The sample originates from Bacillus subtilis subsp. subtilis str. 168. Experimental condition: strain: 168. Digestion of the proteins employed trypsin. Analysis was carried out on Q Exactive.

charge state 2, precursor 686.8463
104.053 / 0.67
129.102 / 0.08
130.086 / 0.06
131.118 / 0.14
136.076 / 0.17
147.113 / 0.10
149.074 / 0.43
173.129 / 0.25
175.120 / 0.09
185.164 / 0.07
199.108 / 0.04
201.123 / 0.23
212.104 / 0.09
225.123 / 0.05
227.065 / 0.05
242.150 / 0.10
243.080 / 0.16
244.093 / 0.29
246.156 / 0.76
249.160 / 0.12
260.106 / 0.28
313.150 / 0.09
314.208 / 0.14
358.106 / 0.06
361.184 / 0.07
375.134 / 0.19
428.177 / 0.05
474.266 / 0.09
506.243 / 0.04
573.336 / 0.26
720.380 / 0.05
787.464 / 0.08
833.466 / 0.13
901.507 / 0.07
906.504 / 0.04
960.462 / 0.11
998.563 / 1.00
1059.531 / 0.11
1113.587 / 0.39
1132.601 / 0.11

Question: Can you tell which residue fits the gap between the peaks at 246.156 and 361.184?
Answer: The gap is 115.028, which matches aspartate (D), residue mass 115.027.

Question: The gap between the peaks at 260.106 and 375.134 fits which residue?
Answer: Delta = 115.028; match: aspartate (D) (residue mass 115.027).

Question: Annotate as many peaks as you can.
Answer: imm(M) = 104.05, y1 = 175.12, int. PN = 212.10, b2-NH3 = 243.08, int. QD = 244.09, y2 = 246.16, b2 = 260.11, int. PNT = 313.15, int. TIV = 314.21, b3-NH3 = 358.11, y3 = 361.18, b3 = 375.13, int. DPNT = 428.18, y4 = 474.27, y5 = 573.34, y7 = 787.46, y8 = 901.51, y9 = 998.56, y10 = 1113.59

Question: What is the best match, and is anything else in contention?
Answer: MQDPNTIVIDAR (confidence 0.99)